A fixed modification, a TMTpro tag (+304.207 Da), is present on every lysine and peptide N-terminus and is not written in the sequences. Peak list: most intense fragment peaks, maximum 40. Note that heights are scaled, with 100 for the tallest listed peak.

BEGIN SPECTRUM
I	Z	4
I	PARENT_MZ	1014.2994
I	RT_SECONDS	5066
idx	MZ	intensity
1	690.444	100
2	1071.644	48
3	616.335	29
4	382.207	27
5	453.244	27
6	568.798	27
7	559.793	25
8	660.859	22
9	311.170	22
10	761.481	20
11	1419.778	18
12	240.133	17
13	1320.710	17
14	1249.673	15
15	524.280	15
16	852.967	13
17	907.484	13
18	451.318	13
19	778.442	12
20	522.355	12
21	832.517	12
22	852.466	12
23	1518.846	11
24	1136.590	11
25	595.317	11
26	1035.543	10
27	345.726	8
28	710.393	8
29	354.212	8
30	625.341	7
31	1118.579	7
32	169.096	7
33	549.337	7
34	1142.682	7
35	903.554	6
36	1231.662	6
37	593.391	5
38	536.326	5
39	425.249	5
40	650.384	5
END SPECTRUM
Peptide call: MITGAEQTIAVVNAQEEEVAAAPAAAAAPAAAAPAAK
Confidence: secure, 99%
Elemental formula: C164[13C]14H295N43[15N]4O57S; Monoisotopic mass: 4053.1702 Da; Explained intensity: 72%; Cleavages seen: 19 of 36; Protein: Large ribosomal subunit protein bL25 (rplY, Q6MJR4); Location: 170-206; Measured neutral mass: 4053.168 Da
Identified fragments: [(169.096, "int(AP)"), (240.133, "int(AAP)"), (311.170, "int(AAAP)"), (345.726, "y4++"), (382.207, "int(PAAAA)"), (451.318, "y1+"), (453.244, "int(PAAAAA)"), (522.355, "y2+"), (536.326, "y9++"), (549.337, "b2+"), (593.391, "y3+"), (650.384, "b3+"), (690.444, "y4+"), (761.481, "y5+"), (778.442, "b5+"), (832.517, "y6+"), (903.554, "y7+"), (907.484, "b6+"), (1035.543, "b7+"), (1071.644, "y9+"), (1118.579, "b8-H2O+"), (1136.590, "b8+"), (1142.682, "y10+"), (1231.662, "b9-H2O+"), (1249.673, "b9+"), (1320.710, "b10+"), (1419.778, "b11+"), (1518.846, "b12+")]

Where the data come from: Species: Bdellovibrio bacteriovorus HD100. The enzyme used for digestion was trypsin. Mass spectrometer: Orbitrap Fusion Lumos.